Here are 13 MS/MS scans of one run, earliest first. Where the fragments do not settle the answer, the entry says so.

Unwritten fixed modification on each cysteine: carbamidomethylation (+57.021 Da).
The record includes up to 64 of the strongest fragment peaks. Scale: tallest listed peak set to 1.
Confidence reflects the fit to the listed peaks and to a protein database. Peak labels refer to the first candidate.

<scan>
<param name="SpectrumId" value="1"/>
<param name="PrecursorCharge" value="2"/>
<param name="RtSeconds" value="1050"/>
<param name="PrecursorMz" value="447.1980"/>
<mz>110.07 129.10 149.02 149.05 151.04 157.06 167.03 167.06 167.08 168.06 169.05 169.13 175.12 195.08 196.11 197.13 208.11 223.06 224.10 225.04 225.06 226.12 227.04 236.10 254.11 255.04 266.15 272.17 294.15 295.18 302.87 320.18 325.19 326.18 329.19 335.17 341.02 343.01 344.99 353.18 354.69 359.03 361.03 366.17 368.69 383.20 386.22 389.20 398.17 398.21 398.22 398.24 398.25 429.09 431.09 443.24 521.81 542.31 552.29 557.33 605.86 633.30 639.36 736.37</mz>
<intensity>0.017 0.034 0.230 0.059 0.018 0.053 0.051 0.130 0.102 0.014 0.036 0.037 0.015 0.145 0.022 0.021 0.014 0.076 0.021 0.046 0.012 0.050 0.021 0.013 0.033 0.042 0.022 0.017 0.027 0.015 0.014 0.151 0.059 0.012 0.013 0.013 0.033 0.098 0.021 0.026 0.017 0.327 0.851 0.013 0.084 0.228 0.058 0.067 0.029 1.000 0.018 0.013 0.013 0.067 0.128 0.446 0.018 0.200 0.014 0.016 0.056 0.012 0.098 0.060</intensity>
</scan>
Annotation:
  175.12 y1
  272.17 y2
  329.19 y3
  386.22 y4
  443.24 y5
  542.31 y6
  639.36 y7
  320.18 y7^2
  255.04 b2
  354.69 y8-H3PO4^2
  157.06 b2-H3PO4
  254.11 b3-H3PO4
  353.18 b4-H3PO4
  227.04 a2
  398.21 p-H3PO4^2
First choice: SS[Phospho]PVGGGPR
Probability correct: 95%
Alternative assignments: S[Phospho]SPVGGGPR [5%]
Same sequence; the site is what is uncertain.
Modified residues: phosphorylation on S2; Error: +1.2 ppm; Bond coverage: 7 of 8; Protein match: Cdc42 effector protein 1 (CDC42EP1, Q00587); Protein positions: 302-310

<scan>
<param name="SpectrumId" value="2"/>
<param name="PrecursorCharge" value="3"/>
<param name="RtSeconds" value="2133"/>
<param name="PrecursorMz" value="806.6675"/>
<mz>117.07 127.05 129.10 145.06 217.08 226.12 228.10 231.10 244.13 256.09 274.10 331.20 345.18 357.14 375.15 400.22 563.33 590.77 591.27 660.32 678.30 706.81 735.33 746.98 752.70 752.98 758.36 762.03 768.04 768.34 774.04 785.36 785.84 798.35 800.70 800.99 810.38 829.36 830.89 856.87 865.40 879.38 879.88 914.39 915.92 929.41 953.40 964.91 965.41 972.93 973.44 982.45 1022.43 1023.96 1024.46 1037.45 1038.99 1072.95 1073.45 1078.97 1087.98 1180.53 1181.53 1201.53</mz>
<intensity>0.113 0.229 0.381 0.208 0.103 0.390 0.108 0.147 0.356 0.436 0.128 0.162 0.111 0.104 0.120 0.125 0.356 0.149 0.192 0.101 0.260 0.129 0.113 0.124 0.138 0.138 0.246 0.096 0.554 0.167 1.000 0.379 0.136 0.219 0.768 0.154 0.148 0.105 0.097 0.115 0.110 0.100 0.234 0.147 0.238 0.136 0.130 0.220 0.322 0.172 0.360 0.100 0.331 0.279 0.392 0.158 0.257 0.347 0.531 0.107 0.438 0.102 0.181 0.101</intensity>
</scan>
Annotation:
  856.87 y15^2
  914.39 y16^2
  964.91 y17^2
  1022.43 y18^2
  1072.95 y19^2
  145.06 b2
  274.10 b3
  375.15 b4
  129.10 y1-H2O
  865.40 y16-H3PO4^2
  915.92 y17-H3PO4^2
  973.44 y18-H3PO4^2
  1023.96 y19-H3PO4^2
  127.05 b2-H2O
  256.09 b3-H2O
  357.14 b4-H2O
  117.07 a2
  800.99 p-NH3^3
  965.41 y17^2 13C
  1024.46 y19-H3PO4^2 13C
  1073.45 y19^2 13C
First choice: GSETDTDSEIHESASDKDS[Phospho]LSK
Probability correct: 25%
Alternative assignments: GSETDTDSEIHESAS[Phospho]DKDSLSK [25%]; GSETDTDSEIHESASDKDSLS[Phospho]K [20%]; GSETDTDSEIHES[Phospho]ASDKDSLSK [15%]
Same sequence; the site is what is uncertain.
Protein match: Protein PRRC2C (PRRC2C, Q9Y520); Protein positions: 1262-1283

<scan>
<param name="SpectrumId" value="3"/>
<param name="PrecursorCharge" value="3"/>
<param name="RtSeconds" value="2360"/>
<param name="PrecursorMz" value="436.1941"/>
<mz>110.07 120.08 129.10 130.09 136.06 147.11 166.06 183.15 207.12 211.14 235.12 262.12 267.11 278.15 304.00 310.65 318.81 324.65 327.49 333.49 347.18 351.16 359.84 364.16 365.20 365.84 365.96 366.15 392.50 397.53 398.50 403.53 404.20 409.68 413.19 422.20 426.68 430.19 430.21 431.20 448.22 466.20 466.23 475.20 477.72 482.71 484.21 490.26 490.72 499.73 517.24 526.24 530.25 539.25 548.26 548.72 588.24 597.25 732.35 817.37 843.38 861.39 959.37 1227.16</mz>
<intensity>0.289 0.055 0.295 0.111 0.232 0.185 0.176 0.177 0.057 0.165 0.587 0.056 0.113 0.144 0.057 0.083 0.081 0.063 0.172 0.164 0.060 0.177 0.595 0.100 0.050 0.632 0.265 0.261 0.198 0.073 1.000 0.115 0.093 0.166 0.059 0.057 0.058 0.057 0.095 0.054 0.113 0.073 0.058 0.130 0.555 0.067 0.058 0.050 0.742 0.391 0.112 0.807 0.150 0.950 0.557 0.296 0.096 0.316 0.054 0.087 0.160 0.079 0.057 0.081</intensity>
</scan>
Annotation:
  147.11 y1
  278.15 y2
  959.37 y7
  548.72 y8^2
  366.15 y8^3
  597.25 y9^2
  398.50 y9^3
  211.14 b2
  129.10 y1-H2O
  130.09 y1-NH3
  347.18 y3-H3PO4
  448.22 y4-H3PO4
  732.35 y6-H3PO4
  861.39 y7-H3PO4
  431.20 y7-H3PO4^2
  499.73 y8-H3PO4^2
  548.26 y9-H3PO4^2
  588.24 y9-H2O^2
  466.23 b8-H3PO4^2
  183.15 a2
  403.53 p-H3PO4^3
  430.19 p-H2O^3
  364.16 internal-PHE
  110.07 H immonium
  120.08 F immonium
First choice: IPHEFHTS[Phospho]MK
Probability correct: 90%
Alternative assignments: IPHEFHT[Phospho]SMK [10%]
Same sequence; the site is what is uncertain.
Modified residues: phosphorylation on S8; Error: +2.1 ppm; Bond coverage: 5 of 9; Protein match: Synemin (SYNM, O15061); Protein positions: 929-938

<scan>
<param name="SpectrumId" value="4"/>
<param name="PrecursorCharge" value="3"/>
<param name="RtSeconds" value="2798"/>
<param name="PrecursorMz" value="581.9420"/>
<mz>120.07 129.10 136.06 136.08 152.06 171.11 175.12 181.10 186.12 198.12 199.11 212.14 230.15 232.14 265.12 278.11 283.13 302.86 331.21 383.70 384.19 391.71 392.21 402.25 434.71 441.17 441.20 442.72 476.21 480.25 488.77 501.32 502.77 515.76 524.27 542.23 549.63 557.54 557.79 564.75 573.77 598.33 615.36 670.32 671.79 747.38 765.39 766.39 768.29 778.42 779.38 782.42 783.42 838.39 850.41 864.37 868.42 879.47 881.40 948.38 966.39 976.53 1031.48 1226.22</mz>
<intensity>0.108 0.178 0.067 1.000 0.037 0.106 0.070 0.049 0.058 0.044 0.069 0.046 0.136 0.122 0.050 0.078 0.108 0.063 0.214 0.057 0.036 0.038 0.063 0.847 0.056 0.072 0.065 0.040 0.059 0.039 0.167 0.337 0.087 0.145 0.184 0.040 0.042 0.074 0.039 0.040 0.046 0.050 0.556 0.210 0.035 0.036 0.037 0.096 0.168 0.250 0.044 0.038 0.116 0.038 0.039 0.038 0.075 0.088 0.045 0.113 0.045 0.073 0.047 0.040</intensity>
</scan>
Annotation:
  175.12 y1
  232.14 y2
  331.21 y3
  402.25 y4
  501.32 y5
  615.36 y6
  778.42 y7
  879.47 y8
  976.53 y9
  488.77 y9^2
  230.15 b2
  768.29 b7
  966.39 b9
  671.79 b12^2
  598.33 y6-NH3
  480.25 y9-NH3^2
  212.14 b2-H2O
  670.32 b7-H3PO4
  384.19 b8-H3PO4^2
  868.42 b9-H3PO4
  948.38 b9-H2O
  434.71 b9-H3PO4^2
  1031.48 b10-H3PO4
  171.11 internal-VA
  181.10 internal-PT-H2O
  199.11 internal-PT
  265.12 internal-TY
  278.11 internal-YN
  476.21 internal-PTYN
  136.08 Y immonium
First choice: TKS[Phospho]QGGEPTYNVAVGR
Probability correct: 75%
Alternative assignments: T[Phospho]KSQGGEPTYNVAVGR [20%]
Same sequence; the site is what is uncertain.
Protein match: Profilin-2 (PFN2, P35080); Protein positions: 90-105

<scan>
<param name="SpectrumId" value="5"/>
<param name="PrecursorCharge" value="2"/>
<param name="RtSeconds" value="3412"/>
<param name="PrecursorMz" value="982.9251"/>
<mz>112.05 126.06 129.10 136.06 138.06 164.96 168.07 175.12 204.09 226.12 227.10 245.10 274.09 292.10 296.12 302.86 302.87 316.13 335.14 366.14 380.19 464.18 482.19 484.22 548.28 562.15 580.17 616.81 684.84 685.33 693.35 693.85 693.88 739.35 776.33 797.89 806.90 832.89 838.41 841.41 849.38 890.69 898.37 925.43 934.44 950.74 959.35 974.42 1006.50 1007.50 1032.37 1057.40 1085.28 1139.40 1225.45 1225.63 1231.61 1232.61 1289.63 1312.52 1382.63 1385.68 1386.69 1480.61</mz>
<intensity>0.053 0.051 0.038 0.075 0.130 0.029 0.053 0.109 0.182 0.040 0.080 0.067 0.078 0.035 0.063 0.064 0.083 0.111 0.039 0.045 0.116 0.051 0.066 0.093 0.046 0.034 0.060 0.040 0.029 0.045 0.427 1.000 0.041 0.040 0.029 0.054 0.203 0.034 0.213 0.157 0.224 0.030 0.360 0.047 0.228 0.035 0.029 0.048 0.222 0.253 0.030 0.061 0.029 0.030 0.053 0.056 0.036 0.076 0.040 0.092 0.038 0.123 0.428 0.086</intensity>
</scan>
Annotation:
  175.12 y1
  838.41 y8
  1006.50 y10
  1231.61 y12
  1385.68 y14
  693.35 y14^2
  580.17 b5
  959.35 b9
  684.84 y14-NH3^2
  482.19 b5-H3PO4
  562.15 b5-H2O
  974.42 p-NH3^2
  380.19 internal-PGPQ
  548.28 internal-PGPQPA
  685.33 y14-NH3^2 13C
  1007.50 y10 13C
First choice: EGS[Phospho]PEPGPQPAPSSASAYR
Probability correct: 90%
Modified residues: phosphorylation on S3; Error: +2.2 ppm; Bond coverage: 5 of 18; Protein match: XK-related protein 7 (XKR7, Q5GH72); Protein positions: 152-170

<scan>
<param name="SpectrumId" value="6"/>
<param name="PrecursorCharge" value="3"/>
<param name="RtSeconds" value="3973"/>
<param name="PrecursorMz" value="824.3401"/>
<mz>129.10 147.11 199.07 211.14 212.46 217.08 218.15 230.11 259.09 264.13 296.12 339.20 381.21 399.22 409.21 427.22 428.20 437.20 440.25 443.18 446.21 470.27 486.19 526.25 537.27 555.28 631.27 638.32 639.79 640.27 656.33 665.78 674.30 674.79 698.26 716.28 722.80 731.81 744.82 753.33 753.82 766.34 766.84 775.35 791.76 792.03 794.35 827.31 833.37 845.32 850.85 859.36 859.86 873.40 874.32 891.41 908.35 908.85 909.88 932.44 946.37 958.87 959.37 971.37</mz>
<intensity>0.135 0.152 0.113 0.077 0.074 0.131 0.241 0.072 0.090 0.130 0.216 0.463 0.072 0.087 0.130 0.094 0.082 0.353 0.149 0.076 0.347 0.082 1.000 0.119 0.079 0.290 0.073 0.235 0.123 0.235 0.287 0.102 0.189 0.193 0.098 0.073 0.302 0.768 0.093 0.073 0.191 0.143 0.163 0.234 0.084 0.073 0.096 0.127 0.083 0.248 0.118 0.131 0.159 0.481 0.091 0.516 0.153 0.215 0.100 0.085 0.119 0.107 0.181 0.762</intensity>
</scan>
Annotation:
  147.11 y1
  218.15 y2
  874.32 y8
  971.37 y9
  486.19 y9^2
  908.35 y17^2
  958.87 y18^2
  217.08 b2
  427.22 b4
  555.28 b5
  656.33 b6
  129.10 y1-H2O
  873.40 y9-H3PO4
  437.20 y9-H3PO4^2
  859.36 y17-H3PO4^2
  909.88 y18-H3PO4^2
  199.07 b2-H2O
  296.12 b3-H2O
  409.21 b4-H2O
  537.27 b5-H2O
  638.32 b6-H2O
  399.22 a4
  211.14 internal-PL
  230.11 internal-QT
  259.09 internal-EE
  339.20 internal-PLQ
  440.25 internal-PLQT
  443.18 internal-PTED
  859.86 y17-H3PO4^2 13C
  908.85 y17^2 13C
  959.37 y18^2 13C
First choice: ESPLQTPTEDGSEEPGSETS[Phospho]DAK
Probability correct: 40%
Alternative assignments: ESPLQTPTEDGSEEPGSET[Phospho]SDAK [30%]; ESPLQTPTEDGSEEPGS[Phospho]ETSDAK [25%]
Same sequence; the site is what is uncertain.
Protein match: Microtubule-associated protein tau (MAPT, P10636); Protein positions: 45-67

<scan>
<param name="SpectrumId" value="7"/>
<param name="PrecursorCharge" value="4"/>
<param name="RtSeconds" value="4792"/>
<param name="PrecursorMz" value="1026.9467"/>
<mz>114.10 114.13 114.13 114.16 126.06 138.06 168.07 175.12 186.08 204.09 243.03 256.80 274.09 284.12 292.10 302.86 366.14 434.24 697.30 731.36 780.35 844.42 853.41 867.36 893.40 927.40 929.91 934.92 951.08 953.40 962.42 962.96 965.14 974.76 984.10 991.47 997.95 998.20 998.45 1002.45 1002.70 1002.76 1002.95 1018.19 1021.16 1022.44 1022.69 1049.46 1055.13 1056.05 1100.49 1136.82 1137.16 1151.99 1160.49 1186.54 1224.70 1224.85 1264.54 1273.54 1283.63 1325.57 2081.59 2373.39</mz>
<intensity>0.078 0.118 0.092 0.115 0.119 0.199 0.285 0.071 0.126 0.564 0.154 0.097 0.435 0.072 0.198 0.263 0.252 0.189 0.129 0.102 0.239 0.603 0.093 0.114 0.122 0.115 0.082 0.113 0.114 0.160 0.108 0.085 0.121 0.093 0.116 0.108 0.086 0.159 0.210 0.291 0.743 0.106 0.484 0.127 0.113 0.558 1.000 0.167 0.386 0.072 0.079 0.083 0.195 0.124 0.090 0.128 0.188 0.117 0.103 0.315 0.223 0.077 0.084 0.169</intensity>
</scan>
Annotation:
  175.12 y1
  434.24 y4
  844.42 y8
  1325.57 y13
  780.35 y15^2
  893.40 y17^2
  1100.49 y21^2
  1186.54 y23^2
  1136.82 y32^3
  962.42 y36^4
  697.30 b6
  867.36 b15^2
  953.40 b17^2
  1160.49 b21^2
  1273.54 b23^2
  927.40 b25^3
  951.08 b26^3
  974.76 b27^3
  731.36 y15-H3PO4^2
  1151.99 b21-NH3^2
  1264.54 b23-H2O^2
  1002.45 p-H3PO4^4
  1022.44 p-H2O^4
  1022.69 p-NH3^4
  1002.70 p-H3PO4^4 13C
  1002.95 p-H3PO4^4 13C2
  1137.16 y32^3 13C
First choice: EEMGHLMQAEDTSHHTAPMSVPEPHAATAS[Phospho]PPTDGTTR
Probability correct: 75%
Alternative assignments: EEMGHLMQAEDTSHHTAPMSVPEPHAAT[Phospho]ASPPTDGTTR [15%]
Same sequence; the site is what is uncertain.
Protein match: Microtubule-associated protein 1A (MAP1A, P78559); Protein positions: 1235-1272

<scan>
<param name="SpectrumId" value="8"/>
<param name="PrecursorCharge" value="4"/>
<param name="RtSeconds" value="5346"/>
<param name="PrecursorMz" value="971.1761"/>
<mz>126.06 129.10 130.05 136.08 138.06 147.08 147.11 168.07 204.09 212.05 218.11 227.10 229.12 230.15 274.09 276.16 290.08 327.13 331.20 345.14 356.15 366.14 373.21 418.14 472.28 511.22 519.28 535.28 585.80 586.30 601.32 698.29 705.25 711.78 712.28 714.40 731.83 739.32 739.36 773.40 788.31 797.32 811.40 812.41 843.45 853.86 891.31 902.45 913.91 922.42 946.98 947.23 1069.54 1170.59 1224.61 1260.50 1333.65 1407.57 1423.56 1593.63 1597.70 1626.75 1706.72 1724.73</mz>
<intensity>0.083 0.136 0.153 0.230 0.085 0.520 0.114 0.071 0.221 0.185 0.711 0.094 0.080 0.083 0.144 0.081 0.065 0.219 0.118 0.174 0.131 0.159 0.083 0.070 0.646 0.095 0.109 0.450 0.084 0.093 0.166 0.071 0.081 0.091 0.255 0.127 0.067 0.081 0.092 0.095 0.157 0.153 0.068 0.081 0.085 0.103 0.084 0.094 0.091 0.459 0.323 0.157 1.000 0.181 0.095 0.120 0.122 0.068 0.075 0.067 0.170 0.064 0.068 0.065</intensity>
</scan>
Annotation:
  147.11 y1
  276.16 y2
  472.28 y4
  601.32 y5
  714.40 y6
  843.45 y7
  1069.54 y9
  535.28 y9^2
  1170.59 y10
  585.80 y10^2
  229.12 b2
  812.41 b8
  129.10 y1-H2O
  356.15 internal-PEE
  373.21 internal-GITT
  418.14 internal-CEQ
  586.30 y10^2 13C
First choice: EVTKGPAES[Phospho]PDEGITTTEGEGECEQTPEELEPVEK
Probability correct: 85%
Alternative assignments: anything else [15%]
Modified residues: phosphorylation on S9; Error: +3.7 ppm; Bond coverage: 10 of 34; Protein match: Microtubule-associated protein 1B (MAP1B, P46821); Protein positions: 883-917

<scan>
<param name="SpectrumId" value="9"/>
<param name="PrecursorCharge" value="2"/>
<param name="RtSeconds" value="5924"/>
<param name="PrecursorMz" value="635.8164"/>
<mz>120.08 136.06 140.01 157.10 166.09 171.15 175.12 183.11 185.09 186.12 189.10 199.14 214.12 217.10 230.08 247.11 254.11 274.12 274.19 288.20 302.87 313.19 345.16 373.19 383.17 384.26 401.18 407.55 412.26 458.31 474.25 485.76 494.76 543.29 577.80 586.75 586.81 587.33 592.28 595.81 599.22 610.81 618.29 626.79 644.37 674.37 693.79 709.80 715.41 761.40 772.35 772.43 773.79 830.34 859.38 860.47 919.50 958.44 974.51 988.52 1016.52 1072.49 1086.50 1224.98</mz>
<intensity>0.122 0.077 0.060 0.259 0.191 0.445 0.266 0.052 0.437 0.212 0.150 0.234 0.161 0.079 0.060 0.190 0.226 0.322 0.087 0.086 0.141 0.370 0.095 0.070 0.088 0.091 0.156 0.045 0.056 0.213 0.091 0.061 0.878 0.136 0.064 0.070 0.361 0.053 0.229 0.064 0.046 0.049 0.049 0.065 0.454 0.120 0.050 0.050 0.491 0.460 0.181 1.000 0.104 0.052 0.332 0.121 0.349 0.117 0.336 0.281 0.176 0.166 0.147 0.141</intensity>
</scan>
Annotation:
  175.12 y1
  274.19 y2
  772.35 y6
  859.38 y7
  958.44 y8
  1072.49 y9
  199.14 b2
  313.19 b3
  412.26 b4
  474.25 y4-H3PO4
  587.33 y5-H3PO4
  674.37 y6-H3PO4
  761.40 y7-H3PO4
  860.47 y8-H3PO4
  974.51 y9-H3PO4
  171.15 a2
  384.26 a4
First choice: VVNVSSIMS[Phospho]VR
Probability correct: 95%
Modified residues: phosphorylation on S9; Error: +2.4 ppm; Bond coverage: 6 of 10; Protein match: Carbonyl reductase [NADPH] 1 (CBR1, P16152); Protein positions: 135-145

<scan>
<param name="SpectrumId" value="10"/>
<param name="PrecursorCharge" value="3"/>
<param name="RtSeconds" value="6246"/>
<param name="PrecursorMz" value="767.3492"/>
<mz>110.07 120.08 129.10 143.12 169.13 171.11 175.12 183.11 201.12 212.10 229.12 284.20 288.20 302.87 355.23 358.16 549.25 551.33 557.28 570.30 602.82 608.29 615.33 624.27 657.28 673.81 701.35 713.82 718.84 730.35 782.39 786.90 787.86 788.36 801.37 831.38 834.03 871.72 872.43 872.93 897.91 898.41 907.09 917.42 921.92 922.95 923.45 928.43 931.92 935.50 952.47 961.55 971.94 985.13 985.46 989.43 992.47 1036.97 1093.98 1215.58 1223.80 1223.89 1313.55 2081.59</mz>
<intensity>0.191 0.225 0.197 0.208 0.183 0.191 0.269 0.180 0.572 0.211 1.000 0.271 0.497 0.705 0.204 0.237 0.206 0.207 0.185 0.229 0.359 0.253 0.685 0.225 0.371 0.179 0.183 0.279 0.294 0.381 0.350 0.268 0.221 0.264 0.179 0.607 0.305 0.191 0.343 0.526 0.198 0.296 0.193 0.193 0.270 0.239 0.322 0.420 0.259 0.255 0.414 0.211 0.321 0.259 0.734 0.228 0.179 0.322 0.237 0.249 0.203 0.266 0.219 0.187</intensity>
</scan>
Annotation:
  175.12 y1
  288.20 y2
  1313.55 y11
  657.28 y11^2
  713.82 y12^2
  971.94 y17^2
  1093.98 y19^2
  229.12 b2
  358.16 b3
  1215.58 y11-H3PO4
  608.29 y11-H3PO4^2
  730.35 y13-H3PO4^2
  786.90 y14-H3PO4^2
  872.43 y16-H3PO4^2
  922.95 y17-H3PO4^2
  201.12 a2
  110.07 H immonium
  120.08 F immonium
  872.93 y16-H3PO4^2 13C
  923.45 y17-H3PO4^2 13C
First choice: LDETGNLMISEGHFAS[Phospho]ETIR
Probability correct: 75%
Alternative assignments: LDETGNLMISEGHFASET[Phospho]IR [20%]
Same sequence; the site is what is uncertain.
Protein match: Spectrin alpha chain, non-erythrocytic 1 (SPTAN1, Q13813); Protein positions: 102-121

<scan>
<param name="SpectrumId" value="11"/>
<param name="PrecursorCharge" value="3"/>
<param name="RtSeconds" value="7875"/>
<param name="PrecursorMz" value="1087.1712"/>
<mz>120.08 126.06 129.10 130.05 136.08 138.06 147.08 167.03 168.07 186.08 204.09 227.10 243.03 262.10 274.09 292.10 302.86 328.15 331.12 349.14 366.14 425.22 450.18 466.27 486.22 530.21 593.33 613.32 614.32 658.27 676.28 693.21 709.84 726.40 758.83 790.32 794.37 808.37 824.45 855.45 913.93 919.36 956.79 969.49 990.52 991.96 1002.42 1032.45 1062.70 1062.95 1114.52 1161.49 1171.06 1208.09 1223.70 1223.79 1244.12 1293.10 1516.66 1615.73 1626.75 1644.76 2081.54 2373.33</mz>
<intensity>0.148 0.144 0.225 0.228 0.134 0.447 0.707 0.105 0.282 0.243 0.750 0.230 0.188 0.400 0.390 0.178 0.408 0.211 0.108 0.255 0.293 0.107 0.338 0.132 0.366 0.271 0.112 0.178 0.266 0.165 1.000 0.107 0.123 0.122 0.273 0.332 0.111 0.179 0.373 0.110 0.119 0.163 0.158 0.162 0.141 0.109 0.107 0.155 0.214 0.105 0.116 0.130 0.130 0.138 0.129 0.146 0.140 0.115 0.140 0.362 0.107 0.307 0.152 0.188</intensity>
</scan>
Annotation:
  147.08 y1
  262.10 y2
  349.14 y3
  450.18 y4
  676.28 y6
  790.32 y7
  919.36 y8
  1032.45 y9
  1161.49 y10
  1644.76 y15
  486.22 b5
  614.32 b6
  824.45 b8
  1516.66 b14
  758.83 b14^2
  1615.73 b15
  808.37 b15^2
  1114.52 b21^2
  1171.06 b22^2
  130.05 y1-NH3
  331.12 y3-H2O
  658.27 y6-H2O
  1626.75 y15-H2O
  990.52 b10-H3PO4
  709.84 b14-H3PO4^2
  991.96 b19-NH3^2
  227.10 internal-PE
  328.15 internal-PET
  530.21 internal-PETSD
  613.32 internal-PLSSVE
  693.21 internal-PS[Phospho]PDTD
First choice: SPSDVKPLPS[Phospho]PDTDVPLSSVEIENPETSDQ
Probability correct: 95%
Modified residues: phosphorylation on S10; Error: +6.5 ppm; Bond coverage: 14 of 29; Protein match: Glycophorin-A (GYPA, P02724); Protein positions: 121-150

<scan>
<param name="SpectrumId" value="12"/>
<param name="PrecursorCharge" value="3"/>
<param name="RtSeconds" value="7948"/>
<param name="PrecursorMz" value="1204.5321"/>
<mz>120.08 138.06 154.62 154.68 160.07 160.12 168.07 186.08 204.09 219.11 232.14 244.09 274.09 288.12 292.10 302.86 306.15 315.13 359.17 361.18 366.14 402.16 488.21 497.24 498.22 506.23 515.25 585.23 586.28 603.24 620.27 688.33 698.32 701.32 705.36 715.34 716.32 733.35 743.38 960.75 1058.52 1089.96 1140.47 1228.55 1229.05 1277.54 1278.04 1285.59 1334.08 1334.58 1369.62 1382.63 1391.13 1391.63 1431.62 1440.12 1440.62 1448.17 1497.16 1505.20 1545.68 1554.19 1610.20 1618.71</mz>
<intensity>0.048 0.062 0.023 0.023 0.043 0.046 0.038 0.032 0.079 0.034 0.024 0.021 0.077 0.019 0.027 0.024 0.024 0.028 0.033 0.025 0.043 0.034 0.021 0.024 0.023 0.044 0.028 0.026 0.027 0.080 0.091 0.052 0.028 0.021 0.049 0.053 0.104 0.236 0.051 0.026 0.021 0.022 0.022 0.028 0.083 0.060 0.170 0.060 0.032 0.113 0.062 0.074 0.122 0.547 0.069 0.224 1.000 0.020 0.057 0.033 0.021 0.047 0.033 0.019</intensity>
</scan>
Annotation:
  232.14 y2
  361.18 y3
  743.38 y6
  1140.47 y9
  1089.96 y19^2
  1277.54 y22^2
  1334.08 y23^2
  1440.12 y25^2
  219.11 b2
  306.15 b3
  506.23 b5
  620.27 b6
  733.35 b7
  1058.52 b10
  1228.55 y11-H3PO4
  1391.13 y25-H3PO4^2
  1431.62 y25-NH3^2
  359.17 b4-H2O
  488.21 b5-H2O
  603.24 b6-NH3
  715.34 b7-H2O
  716.32 b7-NH3
  705.36 a7
  288.12 internal-SAE
  315.13 internal-AEN
  402.16 internal-SAEN
  701.32 internal-PDLPYD
  120.08 F immonium
  1278.04 y22^2 13C
First choice: FASAENIPDLPYDYSSSLESVADETS[Phospho]PEREGR
Probability correct: 70%
Alternative assignments: FASAENIPDLPYDYSSSLESVADET[Phospho]SPEREGR [5%]; anything else [25%]
Same sequence; the site is what is uncertain.

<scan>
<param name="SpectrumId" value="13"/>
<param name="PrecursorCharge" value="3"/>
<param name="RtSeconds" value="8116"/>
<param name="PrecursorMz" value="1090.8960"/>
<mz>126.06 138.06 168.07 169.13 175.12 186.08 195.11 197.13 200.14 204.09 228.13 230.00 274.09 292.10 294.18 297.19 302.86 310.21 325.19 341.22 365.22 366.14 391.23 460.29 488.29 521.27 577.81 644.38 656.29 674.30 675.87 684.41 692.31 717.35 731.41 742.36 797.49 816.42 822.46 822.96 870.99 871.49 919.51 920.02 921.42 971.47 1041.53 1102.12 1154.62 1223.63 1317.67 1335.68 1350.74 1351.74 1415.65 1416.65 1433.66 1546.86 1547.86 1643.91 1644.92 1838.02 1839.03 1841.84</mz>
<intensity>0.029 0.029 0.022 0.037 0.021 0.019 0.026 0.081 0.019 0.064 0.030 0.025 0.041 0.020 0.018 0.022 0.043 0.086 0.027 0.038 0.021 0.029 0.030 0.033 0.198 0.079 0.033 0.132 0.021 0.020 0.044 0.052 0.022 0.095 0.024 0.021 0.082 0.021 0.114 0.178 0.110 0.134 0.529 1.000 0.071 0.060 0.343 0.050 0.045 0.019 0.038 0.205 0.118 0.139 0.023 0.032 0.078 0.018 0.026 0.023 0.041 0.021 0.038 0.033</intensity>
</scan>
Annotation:
  175.12 y1
  717.35 y6
  816.42 y7
  1041.53 y10
  521.27 y10^2
  1154.62 y11
  577.81 y11^2
  1350.74 y13
  675.87 y13^2
  1546.86 y15
  1643.91 y16
  822.46 y16^2
  870.99 y17^2
  1838.02 y18
  919.51 y18^2
  692.31 b7
  1433.66 b14
  674.30 b7-H2O
  971.47 b10-H3PO4
  1335.68 b14-H3PO4
  1415.65 b14-H2O
  228.13 internal-GAV
  294.18 internal-VPP
  310.21 internal-PVL
  325.19 internal-PGAV
  365.22 internal-PPAV
  391.23 internal-VPPP
  488.29 internal-PPPPV
  822.96 y16^2 13C
  871.49 y17^2 13C
  920.02 y18^2 13C
  1351.74 y13 13C
  1416.65 b14-H2O 13C
  1547.86 y15 13C
  1644.92 y16 13C
  1839.03 y18 13C
First choice: VSTETSSPLS[Phospho]PPAVPPPPVPVLPGAVPSQTER
Probability correct: 85%
Alternative assignments: anything else [15%]
Modified residues: phosphorylation on S10; Error: +2.4 ppm; Bond coverage: 11 of 31; Protein match: Ras and Rab interactor 1 (RIN1, Q13671); Protein positions: 249-280

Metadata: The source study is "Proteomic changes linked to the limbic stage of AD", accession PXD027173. The sample originates from Homo sapiens. Protease: trypsin. Fragmentation by HCD; spectra measured on Q Exactive HF.